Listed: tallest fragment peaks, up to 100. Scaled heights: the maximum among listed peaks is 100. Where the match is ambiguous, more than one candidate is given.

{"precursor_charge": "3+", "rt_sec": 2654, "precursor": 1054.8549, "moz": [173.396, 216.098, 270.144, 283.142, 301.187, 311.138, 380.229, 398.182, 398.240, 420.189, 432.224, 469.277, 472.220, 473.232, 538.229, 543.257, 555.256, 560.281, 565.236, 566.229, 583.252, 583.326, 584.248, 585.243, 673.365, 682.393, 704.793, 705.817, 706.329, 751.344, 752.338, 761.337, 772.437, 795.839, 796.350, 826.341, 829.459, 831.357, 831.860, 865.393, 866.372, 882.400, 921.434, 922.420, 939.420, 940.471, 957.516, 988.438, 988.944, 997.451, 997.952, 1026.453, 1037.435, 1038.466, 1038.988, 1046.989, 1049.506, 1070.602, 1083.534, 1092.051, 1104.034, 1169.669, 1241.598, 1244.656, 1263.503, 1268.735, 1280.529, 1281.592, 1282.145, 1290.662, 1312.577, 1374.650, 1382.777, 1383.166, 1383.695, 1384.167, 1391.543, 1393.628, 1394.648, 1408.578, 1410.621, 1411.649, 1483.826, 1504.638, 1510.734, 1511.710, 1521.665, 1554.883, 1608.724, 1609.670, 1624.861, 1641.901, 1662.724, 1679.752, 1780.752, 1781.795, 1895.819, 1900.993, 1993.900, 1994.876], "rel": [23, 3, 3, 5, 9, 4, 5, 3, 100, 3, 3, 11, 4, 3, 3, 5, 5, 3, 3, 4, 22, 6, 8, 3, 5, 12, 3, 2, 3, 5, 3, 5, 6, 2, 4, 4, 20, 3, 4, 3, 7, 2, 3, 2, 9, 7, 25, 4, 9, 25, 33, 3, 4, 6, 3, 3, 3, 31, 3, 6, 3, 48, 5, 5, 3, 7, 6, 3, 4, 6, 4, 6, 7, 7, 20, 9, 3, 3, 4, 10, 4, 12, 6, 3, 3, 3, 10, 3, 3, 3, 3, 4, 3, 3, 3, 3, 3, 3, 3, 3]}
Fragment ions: 216.098 is int(TN) | 283.142 is a2 | 301.187 is y3 | 311.138 is b2 | 380.229 is y4-H2O | 398.240 is y4 | 432.224 is int(FVNA) | 469.277 is y5 | 555.256 is a5 | 565.236 is b5-H2O | 566.229 is b5-NH3 | 583.252 is b5 | 583.326 is y6 | 682.393 is y7 | 751.344 is b7 | 829.459 is y8 | 866.372 is b8 | 957.516 is y9 | 1037.435 is b10 | 1070.602 is y10 | 1169.669 is y11 | 1263.503 is b13-NH3 | 1268.735 is y12 | 1280.529 is b13 | 1282.145 is y26-NH3^2 | 1290.662 is y26^2 | 1382.777 is y13 | 1391.543 is b14-NH3 | 1408.578 is b14 | 1483.826 is y14 | 1504.638 is b15-NH3 | 1521.665 is b15 | 1554.883 is y15 | 1608.724 is b16 | 1624.861 is y16-NH3 | 1641.901 is y16 | 1662.724 is b17-NH3 | 1679.752 is b17 | 1780.752 is b18 | 1993.900 is b20
Top candidate: FYSGQPAN(deam)GNGGEQLSATNVVIQFVNAPPGK
Confidence in the match: 0.50
Other possibilities: FYSGQPANGN(deam)GGEQLSATNVVIQFVNAPPGK (0.45)
Neutral mass: 3161.543 Da

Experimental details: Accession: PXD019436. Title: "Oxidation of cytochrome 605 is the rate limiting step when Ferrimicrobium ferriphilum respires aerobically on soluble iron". Organism(s): Ferrimicrobium acidiphilum DSM 19497. Recorded for this sample: run type: fraction series; strain: DSM 19497; material: cells; fraction: basic reverse phase fraction 02. Proteolysis was carried out with trypsin. Note that the data were acquired on Orbitrap Fusion with HCD fragmentation.